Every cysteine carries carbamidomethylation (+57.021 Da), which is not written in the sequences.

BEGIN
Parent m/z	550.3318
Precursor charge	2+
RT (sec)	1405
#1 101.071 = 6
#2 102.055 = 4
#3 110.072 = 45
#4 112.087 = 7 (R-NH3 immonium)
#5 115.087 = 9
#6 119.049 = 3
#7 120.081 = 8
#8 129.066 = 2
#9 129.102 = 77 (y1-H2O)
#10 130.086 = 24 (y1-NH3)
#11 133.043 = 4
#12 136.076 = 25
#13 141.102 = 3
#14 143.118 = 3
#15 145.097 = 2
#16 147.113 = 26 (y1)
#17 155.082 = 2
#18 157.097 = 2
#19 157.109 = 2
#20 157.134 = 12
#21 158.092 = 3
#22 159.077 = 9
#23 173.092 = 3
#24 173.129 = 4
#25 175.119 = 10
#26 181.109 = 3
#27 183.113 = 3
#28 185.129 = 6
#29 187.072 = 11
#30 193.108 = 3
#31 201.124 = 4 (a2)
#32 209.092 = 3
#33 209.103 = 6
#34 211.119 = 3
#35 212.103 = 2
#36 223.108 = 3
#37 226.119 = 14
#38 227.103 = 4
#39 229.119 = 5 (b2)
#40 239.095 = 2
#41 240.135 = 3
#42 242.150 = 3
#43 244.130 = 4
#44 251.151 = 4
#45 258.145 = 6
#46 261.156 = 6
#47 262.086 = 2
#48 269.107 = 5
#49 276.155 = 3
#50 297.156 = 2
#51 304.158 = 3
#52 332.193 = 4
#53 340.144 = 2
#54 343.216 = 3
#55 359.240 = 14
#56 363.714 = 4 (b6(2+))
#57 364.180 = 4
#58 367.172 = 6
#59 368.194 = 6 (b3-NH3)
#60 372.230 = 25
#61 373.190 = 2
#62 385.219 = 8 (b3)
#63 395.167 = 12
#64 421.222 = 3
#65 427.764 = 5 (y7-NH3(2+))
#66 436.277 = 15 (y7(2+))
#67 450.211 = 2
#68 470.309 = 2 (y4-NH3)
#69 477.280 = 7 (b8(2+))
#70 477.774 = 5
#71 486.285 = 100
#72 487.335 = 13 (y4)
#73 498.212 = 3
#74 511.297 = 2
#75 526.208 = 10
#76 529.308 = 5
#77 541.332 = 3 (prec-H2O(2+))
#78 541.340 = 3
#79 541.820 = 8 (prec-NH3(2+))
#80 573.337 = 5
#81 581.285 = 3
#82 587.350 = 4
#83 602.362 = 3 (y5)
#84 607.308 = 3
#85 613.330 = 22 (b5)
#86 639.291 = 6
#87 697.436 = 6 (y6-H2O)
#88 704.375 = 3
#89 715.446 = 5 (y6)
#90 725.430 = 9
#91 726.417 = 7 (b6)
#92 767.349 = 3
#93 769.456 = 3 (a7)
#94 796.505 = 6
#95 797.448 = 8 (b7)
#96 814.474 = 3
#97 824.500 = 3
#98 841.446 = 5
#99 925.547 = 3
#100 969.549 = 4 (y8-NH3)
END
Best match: LDRLDLARK
P(correct): 99%
Alternative assignments: none found
PTMs: none; Error: -1.7 ppm; Cleavages seen: 7 of 8; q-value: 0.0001; Source protein: Coatomer subunit epsilon (Cope, O89079); Protein positions: 159-167; Precursor neutral mass: 1098.649 Da
Further peaks fit a co-eluting peptide: DAAHMLQANK, 2+, precursor 549.77. Ions: b2 187.072, y2 261.156, y3 332.193, b4 395.167, b5 526.208, y5 573.337, b6 639.291, y6 704.375, b7 767.349

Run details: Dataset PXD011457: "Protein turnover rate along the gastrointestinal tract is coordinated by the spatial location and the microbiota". The material is from Mus musculus. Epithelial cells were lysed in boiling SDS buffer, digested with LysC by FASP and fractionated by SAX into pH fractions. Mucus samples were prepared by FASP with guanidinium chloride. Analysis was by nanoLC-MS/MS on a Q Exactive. Sample conditions: fraction: SAX fraction pH 11. Fragmentation method: HCD.